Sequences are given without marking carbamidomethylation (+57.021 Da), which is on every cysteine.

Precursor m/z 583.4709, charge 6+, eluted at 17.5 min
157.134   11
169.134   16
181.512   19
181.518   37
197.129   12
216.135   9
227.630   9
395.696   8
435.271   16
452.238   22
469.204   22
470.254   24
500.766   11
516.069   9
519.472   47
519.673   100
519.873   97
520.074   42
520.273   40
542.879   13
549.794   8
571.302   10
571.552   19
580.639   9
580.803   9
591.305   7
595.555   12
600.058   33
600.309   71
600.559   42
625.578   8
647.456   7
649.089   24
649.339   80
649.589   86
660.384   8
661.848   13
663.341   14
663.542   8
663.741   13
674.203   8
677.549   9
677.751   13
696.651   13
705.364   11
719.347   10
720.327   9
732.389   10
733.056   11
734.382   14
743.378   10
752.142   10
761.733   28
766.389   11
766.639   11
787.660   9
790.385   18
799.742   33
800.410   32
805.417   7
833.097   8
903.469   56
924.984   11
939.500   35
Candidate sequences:
1. LALHPGAAGDPVDSGGGPRPVCLFSKPVSTTHAAR - 90%
Mods: only the fixed ones | Elemental formula: C152H243N47O46S | Precursor error: -0.7 ppm | Matched intensity: 18% | Cleavages seen: 9 of 34 | Protein match: Uncharacterized protein (CHLRE_13g564400v5, A8HRH3) | Location: 147-181 | Taxon: Chlamydomonas reinhardtii | Neutral mass: 3494.782 Da | Residues whose order the peaks leave open: L1-H4, P5-A7, A8-D10, D13-S14, G15-K26, P27-V28, S29-T31, H32-R35
Fragment assignments:
157.134   11 (a(2))
169.134   16 (?)
181.512   19 (?)
181.518   37 (?)
197.129   12 (?)
216.135   9 (?)
227.630   9 (y(4)++)
395.696   8 (?)
435.271   16 (b(4))
452.238   22 (b(10)++)
469.204   22 (?)
470.254   24 (y(9)++)
500.766   11 (b(11)++)
516.069   9 (?)
519.472   47 (?)
519.673   100 (?)
519.873   97 (?)
520.074   42 (?)
520.273   40 (?)
542.879   13 (?)
549.794   8 (?)
571.302   10 (?)
571.552   19 (?)
580.639   9 (precursor-NH3^6)
580.803   9 (precursor-NH3^6 13C)
591.305   7 (?)
595.555   12 (?)
600.058   33 (?)
600.309   71 (?)
600.559   42 (?)
625.578   8 (?)
647.456   7 (?)
649.089   24 (?)
649.339   80 (?)
649.589   86 (?)
660.384   8 (b(7))
661.848   13 (?)
663.341   14 (?)
663.542   8 (?)
663.741   13 (?)
674.203   8 (?)
677.549   9 (?)
677.751   13 (?)
696.651   13 (?)
705.364   11 (?)
719.347   10 (?)
720.327   9 (?)
732.389   10 (y(21)+++)
733.056   11 (?)
734.382   14 (?)
743.378   10 (y(7))
752.142   10 (?)
761.733   28 (?)
766.389   11 (?)
766.639   11 (?)
787.660   9 (?)
790.385   18 (?)
799.742   33 (y(23)+++)
800.410   32 (?)
805.417   7 (?)
833.097   8 (?)
903.469   56 (b(10))
924.984   11 (?)
939.500   35 (y(9))

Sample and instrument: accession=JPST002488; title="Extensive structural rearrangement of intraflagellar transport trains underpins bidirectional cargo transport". Taxon: Chlamydomonas reinhardtii. Experimental condition: strain: CC-4422 (dhc1b-3, mt+); genotype: dhc1b-3 temperature-sensitive dynein-2 heavy chain mutant; material: cilia; treatment: 34 °C for 10 hours, in situ DSSO cross-linking; medium: Tris-acetate-phosphate (TAP); extract: DSSO cross-linked peptides, size exclusion chromatography fraction; fraction: SEC B2. Digested with trypsin. Spectra from Orbitrap Eclipse.